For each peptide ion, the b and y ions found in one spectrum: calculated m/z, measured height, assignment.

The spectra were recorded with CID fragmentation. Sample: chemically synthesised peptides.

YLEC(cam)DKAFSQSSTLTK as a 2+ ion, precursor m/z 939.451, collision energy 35
277.155 2 b2
361.245 6 y3
406.197 6 b3
426.227 2 y8^2
462.292 9 y4
499.761 1 y9^2
514.231 2 b8^2
535.280 1 y10^2
549.324 10 y5
557.747 2 b9^2
566.228 9 b4
599.327 9 y11^2
621.777 4 b10^2
636.356 30 y6
656.841 4 y12^2
665.293 4 b11^2
681.255 25 b5
708.809 3 b12^2
736.856 39 y13^2
759.332 1 b13^2
764.415 14 y7
801.377 53 y14^2
809.350 26 b6
851.447 83 y8
857.919 22 y15^2
866.398 8 b15^2
880.387 46 b7
998.515 91 y9
1027.455 51 b8
1069.552 100 y10
1114.487 14 b9
1197.647 59 y11
1242.546 22 b10
1312.674 29 y12
1329.578 10 b11
1416.610 6 b12
1472.705 15 y13
1517.658 10 b13
1601.748 8 y14
1630.742 23 b14
1714.832 1 y15
1731.789 11 b15

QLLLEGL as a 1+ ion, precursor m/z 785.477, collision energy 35
242.150 3 b2
318.166 5 y3
355.234 31 b3
431.250 18 y4
468.318 34 b4
544.334 26 y5
597.361 93 b5
654.382 100 b6
657.418 3 y6

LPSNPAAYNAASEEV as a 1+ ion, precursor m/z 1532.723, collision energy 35
509.272 3 b5
534.241 4 y5
580.309 3 b6
605.278 6 y6
651.346 13 b7
814.409 35 b8
882.384 6 y8
928.452 18 b9
953.421 6 y9
999.489 22 b10
1024.458 2 y10
1070.526 24 b11
1121.511 100 y11
1157.559 11 b12
1235.554 10 y12
1286.601 67 b13
1322.586 3 y13
1415.644 90 b14
1419.639 14 y14

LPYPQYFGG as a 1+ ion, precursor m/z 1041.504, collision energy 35
374.207 1 b3
443.193 4 y4
571.251 3 y5
599.319 10 b5
668.304 100 y6
762.382 24 b6
831.367 41 y7
909.451 50 b7
928.420 16 y8
966.472 12 b8

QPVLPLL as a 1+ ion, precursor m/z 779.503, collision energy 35
245.186 2 y2
325.187 7 b3
342.239 100 y3
438.271 64 b4
455.323 28 y4
535.324 3 b5
554.391 4 y5
648.408 19 b6
651.444 3 y6

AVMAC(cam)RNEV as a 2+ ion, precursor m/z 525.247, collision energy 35
171.113 8 b2
247.129 2 y2
302.153 11 b3
345.165 3 b6^2
361.172 2 y3
373.190 17 b4
374.674 1 y6^2
402.186 5 b7^2
440.194 82 y7^2
466.707 88 b8^2
489.728 9 y8^2
517.273 100 y4
677.304 21 y5
689.322 5 b6
748.341 33 y6
803.365 10 b7
879.381 27 y7
932.408 5 b8

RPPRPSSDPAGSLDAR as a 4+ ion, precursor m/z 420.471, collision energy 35
175.119 2 y1
237.637 7 y4^2
246.156 20 y2
254.161 2 b2
281.153 11 y5^2
298.491 1 b8^3
302.688 2 b5^2
309.664 23 y6^2
330.842 16 b9^3
345.182 2 y7^2
346.204 1 b6^2
354.521 28 b10^3
361.183 60 y3
373.528 17 b11^3
389.720 2 b7^2
393.709 11 y8^2
402.539 30 b12^3
440.234 21 b13^3
447.233 100 b8^2
474.267 22 y4
475.908 1 y14^3
478.576 3 b14^3
495.759 87 b9^2
502.255 3 b15^3
507.315 2 b4
508.258 1 y15^3
531.278 81 b10^2
538.254 2 y11^2
559.789 26 b11^2
561.299 11 y5
603.305 32 b12^2
604.368 6 b5
618.321 20 y6

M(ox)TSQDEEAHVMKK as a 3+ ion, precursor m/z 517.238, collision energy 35
249.090 5 b2
321.691 1 y5^2
357.210 5 y6^2
406.248 1 y3
421.731 4 y7^2
486.253 7 y8^2
505.317 100 y4
543.766 8 y9^2
579.208 2 b5
607.795 7 y10^2
642.376 10 y5
651.311 43 y11^2
701.835 13 y12^2
708.250 7 b6

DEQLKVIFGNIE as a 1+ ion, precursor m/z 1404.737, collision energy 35
432.209 3 y4
486.219 46 b4
579.277 6 y5
614.314 23 b5
692.361 4 y6
713.383 100 b6
791.430 7 y7
826.467 81 b7
919.525 18 y8
973.535 39 b8
1030.557 21 b9
1032.609 11 y9
1144.600 39 b10
1160.667 4 y10
1257.684 30 b11
1289.710 8 y11